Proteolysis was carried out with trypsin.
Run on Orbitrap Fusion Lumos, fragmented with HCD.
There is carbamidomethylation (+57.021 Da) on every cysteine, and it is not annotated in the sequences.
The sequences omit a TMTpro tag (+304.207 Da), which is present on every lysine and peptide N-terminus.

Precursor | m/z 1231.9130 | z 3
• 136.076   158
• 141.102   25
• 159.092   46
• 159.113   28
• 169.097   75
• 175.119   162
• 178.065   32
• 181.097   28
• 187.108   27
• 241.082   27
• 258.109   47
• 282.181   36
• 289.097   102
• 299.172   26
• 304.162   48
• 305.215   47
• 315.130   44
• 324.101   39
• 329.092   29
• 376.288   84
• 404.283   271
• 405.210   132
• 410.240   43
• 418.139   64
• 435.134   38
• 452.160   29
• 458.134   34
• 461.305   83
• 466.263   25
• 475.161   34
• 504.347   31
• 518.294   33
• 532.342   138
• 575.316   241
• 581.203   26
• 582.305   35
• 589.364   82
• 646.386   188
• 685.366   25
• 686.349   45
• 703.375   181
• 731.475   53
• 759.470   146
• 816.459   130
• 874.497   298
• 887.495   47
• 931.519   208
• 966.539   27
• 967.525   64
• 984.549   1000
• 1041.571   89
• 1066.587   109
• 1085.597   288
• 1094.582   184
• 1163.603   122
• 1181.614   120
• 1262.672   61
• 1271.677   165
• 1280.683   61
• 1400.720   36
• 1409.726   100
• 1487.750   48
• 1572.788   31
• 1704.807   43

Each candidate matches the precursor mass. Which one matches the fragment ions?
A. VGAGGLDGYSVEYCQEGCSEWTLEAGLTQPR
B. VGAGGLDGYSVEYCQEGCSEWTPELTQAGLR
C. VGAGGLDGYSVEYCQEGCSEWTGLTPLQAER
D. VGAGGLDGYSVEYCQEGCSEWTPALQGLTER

D; VGAGGLDGYSVEYCQEGCSEWTPALQGLTER.

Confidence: 0.99
Matched peaks:
y9: 984.55
b7: 874.50
y10: 1085.60
b1: 404.28
y5: 575.32
b8: 931.52
b5: 646.39
b9: 1094.58
y6: 703.38
y11: 1271.68
y1: 175.12
imm Y: 136.08
b6: 759.47
b3: 532.34
y3: 405.21
y7: 816.46
b10-H2O: 1163.60
b10: 1181.61
a9: 1066.59
internal-CQ: 289.10
b12: 1409.73
a1: 376.29
b2: 461.31
b4: 589.36
internal-PA: 169.10
y9-NH3: 967.53
internal-CQE: 418.14
b11-H2O: 1262.67
b11: 1280.68
a6: 731.48
y2: 304.16
y13: 1487.75
tag ion: 305.22
y8: 887.50
internal-QE: 258.11
imm W: 159.09
y6-NH3: 686.35
internal-QEG: 315.13
y15: 1704.81
internal-PALQ: 410.24
internal-YC: 324.10
y12: 1400.72
internal-PAL: 282.18
internal-CQEG: 475.16
y4: 518.29
a3: 504.35
b13: 1572.79
internal-YCQ: 452.16
internal-SV-CO: 159.11
y9-H2O: 966.54
internal-SV: 187.11
internal-LQG: 299.17
internal-EYCQ: 581.20
internal-PA-CO: 141.10
y6-H2O: 685.37